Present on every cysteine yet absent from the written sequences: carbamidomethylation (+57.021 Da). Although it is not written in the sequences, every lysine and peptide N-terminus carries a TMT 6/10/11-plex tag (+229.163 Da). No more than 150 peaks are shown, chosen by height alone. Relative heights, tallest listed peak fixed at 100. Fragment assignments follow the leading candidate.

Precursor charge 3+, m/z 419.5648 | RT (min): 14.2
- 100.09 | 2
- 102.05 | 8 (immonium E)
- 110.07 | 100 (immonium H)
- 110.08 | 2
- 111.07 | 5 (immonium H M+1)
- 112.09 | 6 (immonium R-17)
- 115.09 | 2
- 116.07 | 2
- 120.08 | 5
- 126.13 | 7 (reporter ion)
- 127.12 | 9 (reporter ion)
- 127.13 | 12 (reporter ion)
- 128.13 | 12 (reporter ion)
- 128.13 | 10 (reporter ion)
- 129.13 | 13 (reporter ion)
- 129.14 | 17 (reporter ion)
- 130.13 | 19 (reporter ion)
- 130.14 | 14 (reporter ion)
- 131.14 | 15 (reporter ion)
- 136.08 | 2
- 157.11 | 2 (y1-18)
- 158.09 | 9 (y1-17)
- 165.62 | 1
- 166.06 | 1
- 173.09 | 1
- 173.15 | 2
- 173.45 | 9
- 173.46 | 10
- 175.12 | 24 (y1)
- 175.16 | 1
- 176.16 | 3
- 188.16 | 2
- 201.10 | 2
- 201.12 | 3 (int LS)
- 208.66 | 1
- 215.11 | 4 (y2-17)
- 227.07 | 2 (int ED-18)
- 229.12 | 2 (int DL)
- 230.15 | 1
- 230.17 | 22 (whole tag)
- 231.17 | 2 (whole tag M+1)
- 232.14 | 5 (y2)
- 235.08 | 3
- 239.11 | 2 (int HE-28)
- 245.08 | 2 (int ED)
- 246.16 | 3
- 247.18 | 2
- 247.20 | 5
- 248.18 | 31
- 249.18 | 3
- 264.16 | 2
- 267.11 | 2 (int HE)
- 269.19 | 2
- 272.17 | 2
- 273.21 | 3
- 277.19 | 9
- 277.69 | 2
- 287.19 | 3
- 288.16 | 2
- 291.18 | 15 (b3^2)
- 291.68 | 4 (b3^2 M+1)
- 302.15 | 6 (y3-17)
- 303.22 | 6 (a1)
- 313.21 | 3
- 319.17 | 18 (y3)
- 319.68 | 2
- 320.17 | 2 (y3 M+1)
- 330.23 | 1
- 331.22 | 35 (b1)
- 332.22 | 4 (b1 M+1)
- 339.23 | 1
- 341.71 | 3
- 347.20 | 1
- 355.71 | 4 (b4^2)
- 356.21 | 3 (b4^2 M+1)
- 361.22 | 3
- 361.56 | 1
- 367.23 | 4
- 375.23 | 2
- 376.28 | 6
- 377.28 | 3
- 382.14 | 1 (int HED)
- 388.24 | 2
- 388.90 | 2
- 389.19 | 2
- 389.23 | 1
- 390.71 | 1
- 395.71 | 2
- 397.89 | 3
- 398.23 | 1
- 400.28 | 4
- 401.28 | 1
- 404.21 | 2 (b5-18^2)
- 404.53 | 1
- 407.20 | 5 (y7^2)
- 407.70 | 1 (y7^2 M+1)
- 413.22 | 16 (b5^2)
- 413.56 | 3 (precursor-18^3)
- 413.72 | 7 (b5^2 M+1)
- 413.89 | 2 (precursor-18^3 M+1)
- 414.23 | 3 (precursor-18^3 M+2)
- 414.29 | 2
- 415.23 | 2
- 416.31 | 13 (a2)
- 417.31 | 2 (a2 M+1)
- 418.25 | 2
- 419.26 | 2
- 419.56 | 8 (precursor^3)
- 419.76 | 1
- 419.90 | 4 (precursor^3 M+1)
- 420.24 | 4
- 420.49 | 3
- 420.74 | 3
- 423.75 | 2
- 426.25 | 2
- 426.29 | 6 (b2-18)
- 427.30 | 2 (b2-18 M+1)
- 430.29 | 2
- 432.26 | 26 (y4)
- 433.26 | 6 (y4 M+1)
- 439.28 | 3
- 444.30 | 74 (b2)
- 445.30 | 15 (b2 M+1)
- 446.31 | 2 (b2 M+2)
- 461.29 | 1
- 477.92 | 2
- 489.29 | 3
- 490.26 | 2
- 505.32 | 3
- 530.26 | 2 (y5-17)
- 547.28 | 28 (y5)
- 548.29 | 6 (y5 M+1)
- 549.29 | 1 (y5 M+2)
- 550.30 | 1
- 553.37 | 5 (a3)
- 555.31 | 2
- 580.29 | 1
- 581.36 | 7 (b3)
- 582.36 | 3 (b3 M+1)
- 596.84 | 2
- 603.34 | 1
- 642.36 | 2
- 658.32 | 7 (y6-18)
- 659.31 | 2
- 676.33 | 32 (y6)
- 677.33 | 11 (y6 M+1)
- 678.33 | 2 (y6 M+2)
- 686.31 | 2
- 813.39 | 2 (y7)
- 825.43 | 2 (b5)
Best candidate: TLHEDLSGR
Match confidence: 0.99
PTMs: only the fixed ones
Formula: C50[13C]4H90N15[15N]O18
Theoretical neutral mass: 1255.6724 Da
Explained intensity: 76%
Cleavages seen: 8 of 8
Source protein: Protein phosphatase 1 regulatory subunit 21 (PPP1R21, Q6ZMI0)
Position in protein: 206-214
Taxon: Homo sapiens
Likely also present: STHTLDLSR (3+, m/z 420.24): 375.23 is y3, 418.25 is b2, 490.26 is y4, 555.31 is b3, 603.34 is y5

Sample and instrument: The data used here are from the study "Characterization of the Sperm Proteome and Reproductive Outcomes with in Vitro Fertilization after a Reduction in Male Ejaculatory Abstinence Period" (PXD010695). Sample from Homo sapiens. The sample: material: sperm from semen; clinical group: normal. The protein sample was treated with trypsin for digestion. Run on Orbitrap Fusion, fragmented with HCD.